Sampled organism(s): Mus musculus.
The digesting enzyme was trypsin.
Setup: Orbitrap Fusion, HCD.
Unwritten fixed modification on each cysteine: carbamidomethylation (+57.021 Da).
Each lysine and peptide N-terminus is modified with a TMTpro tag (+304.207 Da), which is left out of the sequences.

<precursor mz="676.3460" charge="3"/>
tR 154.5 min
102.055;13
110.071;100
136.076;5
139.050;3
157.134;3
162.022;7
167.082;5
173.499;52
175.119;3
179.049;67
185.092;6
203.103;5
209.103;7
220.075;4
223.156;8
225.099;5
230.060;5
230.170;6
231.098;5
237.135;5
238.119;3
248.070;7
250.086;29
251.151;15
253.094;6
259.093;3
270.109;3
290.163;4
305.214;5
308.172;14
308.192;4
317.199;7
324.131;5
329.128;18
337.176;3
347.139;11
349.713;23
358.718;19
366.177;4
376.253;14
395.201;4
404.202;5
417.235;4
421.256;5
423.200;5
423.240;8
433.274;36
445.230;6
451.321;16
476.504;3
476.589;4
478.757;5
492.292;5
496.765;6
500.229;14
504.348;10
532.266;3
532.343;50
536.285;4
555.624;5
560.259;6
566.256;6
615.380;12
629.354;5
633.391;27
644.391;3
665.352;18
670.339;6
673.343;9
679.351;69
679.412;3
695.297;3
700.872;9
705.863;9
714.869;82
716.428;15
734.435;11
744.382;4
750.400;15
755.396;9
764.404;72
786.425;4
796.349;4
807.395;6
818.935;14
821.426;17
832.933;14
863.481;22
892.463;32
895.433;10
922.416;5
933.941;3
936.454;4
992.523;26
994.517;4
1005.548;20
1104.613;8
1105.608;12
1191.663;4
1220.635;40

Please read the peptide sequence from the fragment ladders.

With m/z 676.3460 and charge 3+, the precursor has a neutral mass of 2026.016 Da.

Series: y; read from: C-terminus; start: water plus a proton (19.018):
y1 179.049: +160.031 = C(+57.02)
y2 250.086: +71.037 = A
y4 500.229: +250.143 = maybe H + L/I; order not shown
y6 670.339: +170.110 = maybe A + V, or G + L/I; order not shown
y7 807.395: +137.056 = H
y8 922.416: +115.021 = D
Intact peptide (MH+) less the final y ion: 1104.61 = a gap of unknown composition

For the b series, read from the N-terminus and start from a proton (1.007):
b1 376.253: +375.246 = A with the terminal +304.21
b2 433.274: +57.021 = G
b3 532.343: +99.069 = V
b4 633.391: +101.048 = T
b5 734.435: +101.044 = T
b6 863.481: +129.046 = E
b7 992.523: +129.042 = E
b8 1105.608: +113.085 = L/I
b9 1220.635: +115.027 = D

Combined: AGVTTEELDH[170.110][250.143]AC. These steps give only the mass of each gap. Each L may be isoleucine.

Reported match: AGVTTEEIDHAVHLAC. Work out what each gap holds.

170.110 Da is AV, whose residues add up to 170.106.
250.143 Da is HL, whose residues add up to 250.143.
Its calculated mass is 2026.011 Da, and the precursor gives 2026.016.

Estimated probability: 99%
Peak identities:
* 102.055 = imm. E
* 110.071 = imm. H
* 179.049 = y(1)
* 185.092 = internal TT-H2O
* 203.103 = internal TT
* 209.103 = internal HA
* 223.156 = internal HL-CO
* 225.099 = internal DH-CO
* 231.098 = internal TE
* 237.135 = internal VH
* 250.086 = y(2)
* 251.151 = internal HL
* 253.094 = internal DH
* 259.093 = internal EE
* 305.214 = tag ion
* 308.172 = internal HAV
* 324.131 = internal DHA
* 366.177 = internal IDH
* 376.253 = b(1)
* 404.202 = y(7) 2+
* 421.256 = internal AVHL
* 423.200 = internal DHAV
* 433.274 = b(2)
* 445.230 = internal HAVH
* 500.229 = y(4)
* 504.348 = a(3)
* 532.343 = b(3)
* 615.380 = b(4)-H2O
* 633.391 = b(4)
* 670.339 = y(6)
* 679.351 = b(10) 2+
* 705.863 = b(11)-H2O 2+
* 714.869 = b(11) 2+
* 716.428 = b(5)-H2O
* 734.435 = b(5)
* 755.396 = b(12)-H2O 2+
* 764.404 = b(12) 2+
* 807.395 = y(7)
* 832.933 = b(13) 2+
* 863.481 = b(6)
* 922.416 = y(8)
* 992.523 = b(7)
* 1105.608 = b(8)
* 1220.635 = b(9)